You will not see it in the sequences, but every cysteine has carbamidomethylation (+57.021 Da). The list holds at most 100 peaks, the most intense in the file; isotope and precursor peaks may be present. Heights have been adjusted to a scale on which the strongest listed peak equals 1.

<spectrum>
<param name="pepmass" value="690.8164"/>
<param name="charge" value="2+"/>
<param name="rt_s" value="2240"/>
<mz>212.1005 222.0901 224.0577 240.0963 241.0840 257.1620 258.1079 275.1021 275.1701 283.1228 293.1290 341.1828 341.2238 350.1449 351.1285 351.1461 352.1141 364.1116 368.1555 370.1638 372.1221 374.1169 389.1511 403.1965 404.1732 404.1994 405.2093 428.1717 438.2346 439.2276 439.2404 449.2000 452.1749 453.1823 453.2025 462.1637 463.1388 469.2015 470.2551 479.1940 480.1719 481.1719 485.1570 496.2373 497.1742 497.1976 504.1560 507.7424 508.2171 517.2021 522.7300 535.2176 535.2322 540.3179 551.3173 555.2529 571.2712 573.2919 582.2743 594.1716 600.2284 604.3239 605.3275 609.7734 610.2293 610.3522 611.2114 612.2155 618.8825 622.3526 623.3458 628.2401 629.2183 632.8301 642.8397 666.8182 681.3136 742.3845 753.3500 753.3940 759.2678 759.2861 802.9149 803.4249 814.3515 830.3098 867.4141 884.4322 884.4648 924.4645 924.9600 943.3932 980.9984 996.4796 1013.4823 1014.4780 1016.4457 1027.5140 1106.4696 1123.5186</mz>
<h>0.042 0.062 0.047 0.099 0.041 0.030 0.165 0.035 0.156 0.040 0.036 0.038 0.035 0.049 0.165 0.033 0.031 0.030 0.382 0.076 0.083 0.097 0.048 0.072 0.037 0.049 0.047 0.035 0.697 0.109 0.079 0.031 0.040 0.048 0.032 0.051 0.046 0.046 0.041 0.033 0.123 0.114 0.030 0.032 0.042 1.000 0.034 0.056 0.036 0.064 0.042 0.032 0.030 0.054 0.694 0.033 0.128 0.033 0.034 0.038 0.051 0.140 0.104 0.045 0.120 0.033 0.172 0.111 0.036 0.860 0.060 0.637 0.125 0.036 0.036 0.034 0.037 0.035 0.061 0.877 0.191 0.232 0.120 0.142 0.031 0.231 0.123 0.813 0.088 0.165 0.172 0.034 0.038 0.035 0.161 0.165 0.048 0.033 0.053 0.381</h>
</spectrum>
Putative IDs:
  [Gln->pyro-Glu]-QQQEMMALYQK [0.99]
Mods: cyclisation to pyroglutamate on the N-terminus; Chemical formula: C59H93N15O19S2; Monoisotopic mass: 1379.6214 Da; Bond coverage: 8 of 10; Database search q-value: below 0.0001; Order taken from the database: Q1-Q2, Q10-K11
Fragment ions: a2 = 212.1005; b2-H2O = 222.0901; b2 = 240.0963; y2-H2O = 257.1620; int QE = 258.1079; y2 = 275.1701; b3-H2O = 350.1449; b3-NH3 = 351.1285; b3 = 368.1555; int QEM = 389.1511; int LYQ = 405.2093; y3 = 438.2346; y3 iso1 = 439.2404; a4 = 469.2015; b4-H2O = 479.1940; b4-NH3 = 480.1719; b4 = 497.1976; int QQEM = 517.2021; y4 = 551.3173; y9++ = 571.2712; b5-H2O = 610.2293; b5-NH3 = 611.2114; b5-NH3 iso1 = 612.2155; y5 = 622.3526; b5 = 628.2401; y6 = 753.3940; b6 = 759.2861; b7 = 830.3098; y7-NH3 = 867.4141; y7 = 884.4322; b8 = 943.3932; y8 = 1013.4823; y8 iso1 = 1014.4780; b9 = 1106.4696; y9-H2O = 1123.5186

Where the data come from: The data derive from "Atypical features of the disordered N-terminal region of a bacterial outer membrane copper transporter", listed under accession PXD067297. The biological material was derived from Caulobacter vibrioides NA1000. The sample: strain: NA1000; medium: PYE. The peptides result from digestion with trypsin. Data acquired on timsTOF Pro.